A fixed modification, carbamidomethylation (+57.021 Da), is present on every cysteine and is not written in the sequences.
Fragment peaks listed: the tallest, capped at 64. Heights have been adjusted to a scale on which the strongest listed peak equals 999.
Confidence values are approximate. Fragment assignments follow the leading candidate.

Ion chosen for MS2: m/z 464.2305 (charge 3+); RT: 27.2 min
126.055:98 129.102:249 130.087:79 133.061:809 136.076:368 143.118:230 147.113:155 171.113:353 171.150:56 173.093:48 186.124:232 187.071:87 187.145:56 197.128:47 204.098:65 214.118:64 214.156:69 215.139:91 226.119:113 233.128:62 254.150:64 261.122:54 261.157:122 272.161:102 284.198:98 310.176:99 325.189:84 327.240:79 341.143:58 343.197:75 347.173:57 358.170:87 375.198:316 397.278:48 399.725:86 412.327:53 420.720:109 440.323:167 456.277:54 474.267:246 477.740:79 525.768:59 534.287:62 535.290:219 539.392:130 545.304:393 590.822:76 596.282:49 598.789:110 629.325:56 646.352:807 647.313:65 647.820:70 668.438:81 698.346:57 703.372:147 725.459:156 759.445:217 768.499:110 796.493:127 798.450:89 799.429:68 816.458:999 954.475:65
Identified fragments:
147.11,y1
310.18,y2
535.29,y4
698.35,y5
598.79,y9²⁺
647.31,y10²⁺
347.17,b6²⁺
129.10,y1-H2O
130.09,y1-NH3
136.08,Y immonium
647.82,y10²⁺ iso1
Candidate sequences:
1. PPPYTHYPQYK (strong)
Mods: none
Share of listed intensity explained: 16%
Backbone bonds with an ion: 6 of 10
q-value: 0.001
Neutral mass: 1389.670 Da
Specificity: one end was not made by the enzyme
Order taken from the database: P3-H6, P8-Q9

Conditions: Conditions of this sample: organism: Metallosphaera javensis; material: whole cells; treatment: none (host monoculture). Protein cleavage by trypsin. Recorded with HCD fragmentation (instrument: Orbitrap Exploris 480).